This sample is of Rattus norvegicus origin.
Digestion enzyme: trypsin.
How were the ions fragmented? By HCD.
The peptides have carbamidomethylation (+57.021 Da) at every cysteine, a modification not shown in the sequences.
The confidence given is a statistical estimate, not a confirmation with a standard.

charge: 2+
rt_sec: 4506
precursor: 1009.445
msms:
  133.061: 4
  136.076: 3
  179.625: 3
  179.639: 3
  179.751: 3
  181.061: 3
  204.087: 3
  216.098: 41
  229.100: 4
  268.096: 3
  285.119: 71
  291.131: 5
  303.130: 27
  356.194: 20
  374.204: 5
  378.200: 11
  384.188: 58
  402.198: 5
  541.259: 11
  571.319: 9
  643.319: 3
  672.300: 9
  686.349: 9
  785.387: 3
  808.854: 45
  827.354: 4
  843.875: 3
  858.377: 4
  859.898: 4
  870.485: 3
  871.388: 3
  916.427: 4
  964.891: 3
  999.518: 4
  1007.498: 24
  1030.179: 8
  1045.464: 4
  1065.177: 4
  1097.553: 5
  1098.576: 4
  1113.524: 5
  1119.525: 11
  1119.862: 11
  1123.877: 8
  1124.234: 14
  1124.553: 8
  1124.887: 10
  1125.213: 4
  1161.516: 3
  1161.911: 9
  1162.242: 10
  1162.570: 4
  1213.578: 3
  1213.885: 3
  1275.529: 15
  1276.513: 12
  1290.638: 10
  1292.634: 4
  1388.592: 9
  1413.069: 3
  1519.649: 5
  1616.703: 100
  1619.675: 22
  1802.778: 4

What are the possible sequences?
SQSVPMLDDEMLMYGSSK (prob. 0.99)

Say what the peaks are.
m/z 136.076: immonium Y
m/z 216.098: b2
m/z 229.100: int PM
m/z 285.119: b3-H2O
m/z 303.130: b3
m/z 374.204: a4
m/z 378.200: y4
m/z 384.188: b4-H2O
m/z 402.198: b4
m/z 541.259: y5
m/z 672.300: y6
m/z 785.387: y7
m/z 808.854: y14++
m/z 858.377: y15++
m/z 916.427: y8
m/z 1045.464: y9
m/z 1275.529: y11
m/z 1388.592: y12
m/z 1519.649: y13
m/z 1616.703: y14